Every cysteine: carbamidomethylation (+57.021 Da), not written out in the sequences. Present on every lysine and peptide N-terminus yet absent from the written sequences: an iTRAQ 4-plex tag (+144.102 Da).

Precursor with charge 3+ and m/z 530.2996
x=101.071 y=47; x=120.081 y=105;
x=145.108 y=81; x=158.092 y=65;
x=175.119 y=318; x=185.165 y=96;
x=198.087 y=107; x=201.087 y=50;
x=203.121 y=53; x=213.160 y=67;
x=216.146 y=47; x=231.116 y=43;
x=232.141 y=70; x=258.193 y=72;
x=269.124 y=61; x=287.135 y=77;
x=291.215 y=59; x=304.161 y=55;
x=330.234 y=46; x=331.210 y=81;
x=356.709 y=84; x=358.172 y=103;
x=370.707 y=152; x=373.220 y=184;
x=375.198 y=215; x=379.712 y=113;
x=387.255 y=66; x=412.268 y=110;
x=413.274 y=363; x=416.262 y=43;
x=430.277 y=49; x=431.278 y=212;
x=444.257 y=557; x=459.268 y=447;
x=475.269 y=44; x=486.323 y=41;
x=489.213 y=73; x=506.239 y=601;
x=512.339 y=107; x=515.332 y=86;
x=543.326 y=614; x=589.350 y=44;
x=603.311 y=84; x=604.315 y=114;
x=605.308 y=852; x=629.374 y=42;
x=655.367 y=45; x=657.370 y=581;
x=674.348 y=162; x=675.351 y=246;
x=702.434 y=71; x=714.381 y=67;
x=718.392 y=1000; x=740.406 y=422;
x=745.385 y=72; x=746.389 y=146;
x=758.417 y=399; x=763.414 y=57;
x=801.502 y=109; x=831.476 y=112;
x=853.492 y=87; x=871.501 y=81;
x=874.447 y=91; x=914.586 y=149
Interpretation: LDAVNTLLVMAER
Est. probability: 99%
Mods: only the fixed ones | Molecular formula: C66[13C]3H121N18[15N]O21S | Calculated mass: 1587.8776 Da | Explained intensity: 64% | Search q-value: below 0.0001 | Protein's organism: Mus musculus
Explained peaks:
- 718.392: y6
- 605.308: y5
- 543.326: b4
- 506.239: y4
- 657.370: b5
- 444.257: b3
- 740.406: b6-H2O
- 758.417: b6
- 175.119: y1
- 375.198: y3
- 373.220: b2
- 831.476: y7
- 358.172: y3-NH3
- 185.165: internal LV-CO
- 853.492: b7-H2O
- 515.332: a4
- 871.501: b7
- 145.108: intact tag
- 287.135: y2-NH3
- 489.213: y4-NH3
- 258.193: b1
- 213.160: internal LV
- 158.092: y1-NH3
- 304.161: y2
- 203.121: internal VM-CO
- 201.087: internal AE
- 231.116: internal VM
- 416.262: a3
- 629.374: a5

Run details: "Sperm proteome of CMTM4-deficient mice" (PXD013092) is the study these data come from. Sample from Mus musculus. Recorded for this sample: material: sperm; itraq mix: Cmtm4 knockout and wild type. Protease used: trypsin. Data acquired on Q Exactive.